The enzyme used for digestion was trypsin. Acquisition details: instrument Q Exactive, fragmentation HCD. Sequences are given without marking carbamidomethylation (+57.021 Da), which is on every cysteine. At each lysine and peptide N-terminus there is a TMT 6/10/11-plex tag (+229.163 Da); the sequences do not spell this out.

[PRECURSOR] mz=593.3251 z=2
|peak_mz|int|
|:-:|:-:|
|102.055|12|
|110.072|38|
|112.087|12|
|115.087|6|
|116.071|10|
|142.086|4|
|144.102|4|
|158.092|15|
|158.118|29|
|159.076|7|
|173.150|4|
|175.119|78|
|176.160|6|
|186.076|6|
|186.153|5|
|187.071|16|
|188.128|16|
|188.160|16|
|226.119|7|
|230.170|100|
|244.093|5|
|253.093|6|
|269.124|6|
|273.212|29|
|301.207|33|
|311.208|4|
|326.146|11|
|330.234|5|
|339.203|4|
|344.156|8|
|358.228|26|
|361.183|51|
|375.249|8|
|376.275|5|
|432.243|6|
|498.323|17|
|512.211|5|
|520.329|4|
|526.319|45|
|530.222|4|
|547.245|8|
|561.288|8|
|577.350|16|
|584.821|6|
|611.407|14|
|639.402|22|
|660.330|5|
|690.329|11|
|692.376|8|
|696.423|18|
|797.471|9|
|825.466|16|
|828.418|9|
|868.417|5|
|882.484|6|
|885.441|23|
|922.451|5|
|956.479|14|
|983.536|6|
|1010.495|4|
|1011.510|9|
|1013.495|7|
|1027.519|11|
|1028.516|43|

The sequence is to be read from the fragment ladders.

The neutral mass is 1184.636 Da for the 2+ precursor at m/z 593.3251.

From the C-terminus, the y series, with water plus one proton (19.018) as its origin:
y1 175.119: +156.101 = R
y 361.183: +186.064 = tentatively W, or A + D, or E + G, order unknown
y 547.245: +186.062 = tentatively W, or A + D, or E + G, order unknown
y 660.330: +113.085 = L/I
y 828.418: +168.088 = tentatively A + P, order unknown
y 885.441: +57.023 = G
Step from the last y ion to MH+: 300.20 = A with the terminal +229.16

Stepping through the b ions from the N-terminus, beginning from a proton (1.007):
b1 301.207: +300.200 = A with the terminal +229.16
b2 358.228: +57.021 = G
b4 526.319: +168.091 = tentatively A + P, order unknown
b5 639.402: +113.083 = L/I
b6 696.423: +57.021 = G
b7 825.466: +129.043 = E
b8 882.484: +57.018 = G
Gap from the last b ion to MH+ - H2O: 285.15 = tentatively E + R, or V + W, order unknown

From b 882.484, y 175.119 and the neutral mass: 129.05 = E

Combined: AG<168.091>LGEGER. These steps give only the mass of each gap. Read L as L or I.

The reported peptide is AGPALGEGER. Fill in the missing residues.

The gap of 168.091 is PA, calculated 168.090.
The peptide's calculated mass is 1184.635 Da.

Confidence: 0.99
Fragment matches: cleaved tag 230.170 | y1 175.119 | y3 361.183 | b4 526.319 | b1 301.207 | a1 273.212 | b2 358.228 | y9 885.441 | b5 639.402 | b6 696.423 | a4 498.323 | b7 825.466 | internal GE 187.071 | y1-NH3 158.092 | a5 611.407 | imm. R-NH3 112.087 | imm. E 102.055 | a7 797.471 | y8 828.418 | y3-NH3 344.156 | y5 547.245 | internal GE-CO 159.076 | internal GPA 226.119 | b8 882.484 | y6 660.330 | internal GEG 244.093 | a2 330.234 | y9-NH3 868.417 | y5-NH3 530.222 | internal GPAL 339.203